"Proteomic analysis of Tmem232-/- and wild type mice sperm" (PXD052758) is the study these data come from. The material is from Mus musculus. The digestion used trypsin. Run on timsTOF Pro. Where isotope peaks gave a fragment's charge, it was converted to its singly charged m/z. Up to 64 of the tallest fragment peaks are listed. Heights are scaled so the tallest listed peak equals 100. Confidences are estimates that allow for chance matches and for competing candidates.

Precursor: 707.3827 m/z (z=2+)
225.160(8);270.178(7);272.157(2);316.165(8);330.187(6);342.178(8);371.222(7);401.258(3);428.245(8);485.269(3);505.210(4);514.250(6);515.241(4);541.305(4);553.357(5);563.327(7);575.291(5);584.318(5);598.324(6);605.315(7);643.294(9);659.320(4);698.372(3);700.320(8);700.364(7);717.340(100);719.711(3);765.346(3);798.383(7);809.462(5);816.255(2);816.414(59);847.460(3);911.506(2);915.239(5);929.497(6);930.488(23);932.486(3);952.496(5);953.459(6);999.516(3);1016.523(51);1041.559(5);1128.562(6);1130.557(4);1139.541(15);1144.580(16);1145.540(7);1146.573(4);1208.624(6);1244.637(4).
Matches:
1. GIVQSIVGQGYHR (prob. 90%)
PTMs: none
Molecular formula: C62H100N20O18
Mass error: -1.1 ppm
Matched intensity: 57%
Bonds covered: 5 of 12
Protein match: CCR4-NOT transcription complex subunit 10 (Cnot10, Q8BH15)
Protein positions: 419-431
Precursor neutral mass: 1412.751 Da
Assignments: y6 717.340 | y7 816.414 | y9 1016.523 | y10 1144.580 | y5-NH3 643.294 | internal VGQG 342.178 | y6-NH3 700.320 | b3 270.178 | y4-H2O 514.250 | y8 929.497 | y4-NH3 515.241 | p-H2O^2+ 698.372 | b5 485.269